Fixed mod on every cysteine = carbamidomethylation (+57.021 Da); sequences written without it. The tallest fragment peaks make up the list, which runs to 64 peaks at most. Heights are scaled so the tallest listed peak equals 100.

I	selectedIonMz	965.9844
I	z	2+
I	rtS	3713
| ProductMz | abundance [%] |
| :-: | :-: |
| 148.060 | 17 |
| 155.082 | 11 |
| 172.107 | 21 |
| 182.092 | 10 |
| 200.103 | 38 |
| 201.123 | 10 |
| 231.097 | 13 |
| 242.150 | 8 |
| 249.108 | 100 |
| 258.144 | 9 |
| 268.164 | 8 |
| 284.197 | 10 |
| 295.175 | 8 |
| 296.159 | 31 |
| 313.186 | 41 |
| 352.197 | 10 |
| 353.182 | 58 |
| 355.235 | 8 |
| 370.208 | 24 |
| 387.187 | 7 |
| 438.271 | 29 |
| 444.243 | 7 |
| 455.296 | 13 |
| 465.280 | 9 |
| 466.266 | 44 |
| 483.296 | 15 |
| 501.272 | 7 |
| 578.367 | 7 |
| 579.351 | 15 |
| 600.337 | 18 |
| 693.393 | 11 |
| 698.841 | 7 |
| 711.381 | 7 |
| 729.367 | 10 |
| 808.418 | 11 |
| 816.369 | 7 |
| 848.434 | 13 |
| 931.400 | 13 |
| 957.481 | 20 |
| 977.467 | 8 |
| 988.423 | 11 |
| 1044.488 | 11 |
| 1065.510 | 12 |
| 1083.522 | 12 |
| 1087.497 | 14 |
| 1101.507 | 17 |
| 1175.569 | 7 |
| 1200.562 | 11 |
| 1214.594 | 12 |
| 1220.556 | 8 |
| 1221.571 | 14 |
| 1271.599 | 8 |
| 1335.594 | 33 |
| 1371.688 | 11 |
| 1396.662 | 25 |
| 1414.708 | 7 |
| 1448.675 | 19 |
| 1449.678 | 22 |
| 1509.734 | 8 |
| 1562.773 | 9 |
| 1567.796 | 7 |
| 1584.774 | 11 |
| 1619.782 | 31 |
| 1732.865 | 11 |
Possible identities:
* QALGLLDDQEKSDLGVTE (firm)
Modifications: none; Elemental formula: C81H135N21O33; Mass error: +0.6 ppm; Intensity explained: 68%; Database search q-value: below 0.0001; Protein match: TauD/TfdA-like domain-containing protein (SMACR_12729, A0A8S8ZL79); Neutral mass: 1929.954 Da; Order not shown by the fragments: Q1-A2, D8-E10, K11-V16
Fragment annotation:
148.06 y1
172.11 a2
182.09 b2-H2O
200.10 b2
201.12 int VT
231.10 y2-H2O
242.15 int ALG
249.11 y2
258.14 int EK
284.20 int LGL
295.18 b3-H2O
296.16 b3-NH3
313.19 b3
352.20 b4-H2O
353.18 b4-NH3
355.24 int ALGL
370.21 b4
387.19 y4-H2O
444.24 int KSDL
455.30 a5
465.28 b5-H2O
466.27 b5-NH3
483.30 b5
578.37 b6-H2O
579.35 b6-NH3
693.39 b7-H2O
808.42 b8-H2O
848.43 y8
1065.51 b10-H2O
1083.52 b10
1220.56 y11
1335.59 y12
1396.66 b13-NH3
1448.68 y13
1449.68 y13 isotope
1509.73 b14-NH3

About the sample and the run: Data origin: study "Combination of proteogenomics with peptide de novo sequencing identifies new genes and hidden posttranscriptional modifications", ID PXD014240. The sample was taken from Sordaria macrospora. The digestion used trypsin.